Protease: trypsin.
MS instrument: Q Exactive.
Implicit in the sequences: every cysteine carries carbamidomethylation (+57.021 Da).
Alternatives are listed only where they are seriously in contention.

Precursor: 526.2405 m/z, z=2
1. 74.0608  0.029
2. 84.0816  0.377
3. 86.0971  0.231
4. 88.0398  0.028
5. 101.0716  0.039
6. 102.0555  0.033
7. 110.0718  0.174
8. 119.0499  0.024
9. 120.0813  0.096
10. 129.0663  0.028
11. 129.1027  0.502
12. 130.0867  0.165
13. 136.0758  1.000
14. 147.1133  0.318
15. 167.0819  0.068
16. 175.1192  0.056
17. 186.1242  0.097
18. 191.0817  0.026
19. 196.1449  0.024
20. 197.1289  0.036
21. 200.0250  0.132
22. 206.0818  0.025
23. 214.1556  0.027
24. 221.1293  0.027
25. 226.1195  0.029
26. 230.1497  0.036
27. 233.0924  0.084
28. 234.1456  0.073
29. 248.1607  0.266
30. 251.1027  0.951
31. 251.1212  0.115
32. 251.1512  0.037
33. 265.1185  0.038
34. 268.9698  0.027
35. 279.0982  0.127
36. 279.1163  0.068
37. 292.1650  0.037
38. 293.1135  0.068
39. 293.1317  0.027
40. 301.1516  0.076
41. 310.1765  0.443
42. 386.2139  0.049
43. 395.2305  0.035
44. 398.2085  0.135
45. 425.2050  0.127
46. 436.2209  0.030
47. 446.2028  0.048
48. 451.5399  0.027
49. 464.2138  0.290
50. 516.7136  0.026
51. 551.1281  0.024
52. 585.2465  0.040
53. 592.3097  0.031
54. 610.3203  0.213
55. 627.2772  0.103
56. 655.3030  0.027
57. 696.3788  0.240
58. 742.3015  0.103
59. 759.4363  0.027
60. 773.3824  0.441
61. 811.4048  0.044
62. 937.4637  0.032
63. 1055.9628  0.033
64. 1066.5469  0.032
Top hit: DYYGKDYK
Posterior probability: 99%
Chemical formula: C49H66N10O16; Precursor error: +0.6 ppm; Share of listed intensity explained: 66%; Bond coverage: 5 of 7; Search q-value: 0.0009
Peak labels:
84.0816	K-NH3 immonium
88.0398	a1
129.1027	y1-H2O
130.0867	y1-NH3
136.0758	Y immonium
147.1133	y1
186.1242	int. GK
251.1027	a2
279.0982	b2
292.1650	y2-H2O
301.1516	int. GKD
310.1765	y2
425.2050	y3
464.2138	int. YGKD
592.3097	y5-H2O
610.3203	y5
627.2772	b5
742.3015	b6
773.3824	y6